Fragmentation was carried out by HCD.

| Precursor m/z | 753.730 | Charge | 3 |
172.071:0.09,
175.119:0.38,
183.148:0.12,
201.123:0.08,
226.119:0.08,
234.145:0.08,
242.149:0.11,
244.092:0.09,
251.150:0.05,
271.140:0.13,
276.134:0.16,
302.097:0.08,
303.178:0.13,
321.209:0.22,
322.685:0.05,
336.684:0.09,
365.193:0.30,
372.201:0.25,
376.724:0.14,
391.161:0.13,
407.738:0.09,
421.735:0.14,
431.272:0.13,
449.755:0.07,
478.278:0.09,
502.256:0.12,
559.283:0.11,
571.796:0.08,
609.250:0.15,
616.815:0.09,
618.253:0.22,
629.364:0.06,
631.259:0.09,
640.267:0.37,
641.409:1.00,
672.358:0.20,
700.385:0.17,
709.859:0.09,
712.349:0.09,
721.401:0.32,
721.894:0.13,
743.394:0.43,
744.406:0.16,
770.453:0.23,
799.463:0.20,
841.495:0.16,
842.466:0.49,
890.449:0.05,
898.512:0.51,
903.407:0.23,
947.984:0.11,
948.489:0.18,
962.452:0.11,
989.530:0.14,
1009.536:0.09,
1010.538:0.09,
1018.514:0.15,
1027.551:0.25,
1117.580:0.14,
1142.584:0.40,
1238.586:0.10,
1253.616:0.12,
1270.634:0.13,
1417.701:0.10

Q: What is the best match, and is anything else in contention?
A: [Carbamyl]-ALHHGLAVFQDEGAEPLKQR
Probability: 90%

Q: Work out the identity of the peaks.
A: y1 = 175.119 | int. GLA = 242.149 | int. QD = 244.092 | int. LH = 251.150 | b5-H2O 2+ = 271.140 | int. FQ = 276.134 | int. DEG = 302.097 | y2 = 303.178 | y5 2+ = 321.209 | b6 2+ = 336.684 | b3 = 365.193 | b7 2+ = 372.201 | y6-H2O 2+ = 376.724 | int. FQD = 391.161 | b8 2+ = 421.735 | y3 = 431.272 | y8 2+ = 449.755 | b4 = 502.256 | y10 2+ = 571.796 | b11 2+ = 616.815 | y5 = 641.409 | b6 = 672.358 | b7 = 743.394 | y6 = 770.453 | y7 = 841.495 | b8 = 842.466 | y8 = 898.512 | y17 2+ = 947.984 | y17 2+ 13C = 948.489 | b9 = 989.530 | y9-H2O = 1009.536 | y9-NH3 = 1010.538 | y9 = 1027.551 | b10 = 1117.580 | y10 = 1142.584 | y11-NH3 = 1253.616 | y11 = 1270.634 | y12 = 1417.701

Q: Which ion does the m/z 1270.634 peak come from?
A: The annotation at m/z 1270.634 is y11, which stands for the last 11 residues (QDEGAEPLKQR), charge 1+.

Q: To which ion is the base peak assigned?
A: Ion y5 is the peak at m/z 641.409: the last 5 residues (PLKQR), charge 1+.